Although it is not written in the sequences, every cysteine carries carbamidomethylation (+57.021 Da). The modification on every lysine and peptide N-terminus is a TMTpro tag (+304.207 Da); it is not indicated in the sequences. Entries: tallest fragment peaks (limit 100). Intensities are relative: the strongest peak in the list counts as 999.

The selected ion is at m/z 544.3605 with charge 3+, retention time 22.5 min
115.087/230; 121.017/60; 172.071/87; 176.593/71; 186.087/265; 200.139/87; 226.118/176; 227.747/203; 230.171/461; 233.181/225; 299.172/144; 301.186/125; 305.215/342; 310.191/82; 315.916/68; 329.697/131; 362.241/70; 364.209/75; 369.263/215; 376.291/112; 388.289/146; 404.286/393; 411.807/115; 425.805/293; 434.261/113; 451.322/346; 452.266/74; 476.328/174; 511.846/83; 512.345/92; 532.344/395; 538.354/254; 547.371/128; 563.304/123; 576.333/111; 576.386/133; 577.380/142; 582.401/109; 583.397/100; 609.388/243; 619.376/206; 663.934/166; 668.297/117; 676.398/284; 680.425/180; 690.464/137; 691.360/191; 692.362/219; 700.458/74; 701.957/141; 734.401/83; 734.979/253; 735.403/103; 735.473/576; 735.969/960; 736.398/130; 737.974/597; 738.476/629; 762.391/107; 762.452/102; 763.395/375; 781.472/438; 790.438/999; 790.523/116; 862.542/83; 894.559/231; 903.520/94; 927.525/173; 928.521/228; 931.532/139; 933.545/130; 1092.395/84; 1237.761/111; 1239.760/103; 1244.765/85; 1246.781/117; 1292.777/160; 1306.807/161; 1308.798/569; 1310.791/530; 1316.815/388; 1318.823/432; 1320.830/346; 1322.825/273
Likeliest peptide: KITAASK 90%
Mods: only the fixed ones
Formula: C55[13C]21H134N12[15N]6O19
Theoretical neutral mass: 1630.0599 Da
Cleavages seen: 6 of 6
Measured neutral mass: 1630.060 Da
Fragment ions: 451.322 y(1), 538.354 y(2), 609.388 y(3), 680.425 y(4), 781.472 y(5), 894.559 y(6), 369.263 b(1) 2+, 425.805 b(2) 2+, 476.328 b(3) 2+, 511.846 b(4) 2+, 547.371 b(5) 2+, 305.215 tag ion, 512.345 b(4) 2+ 13C

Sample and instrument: In terms of species, the sample is from Homo sapiens. Experimental condition: material: cells. The protease here was trypsin. Acquired with HCD fragmentation.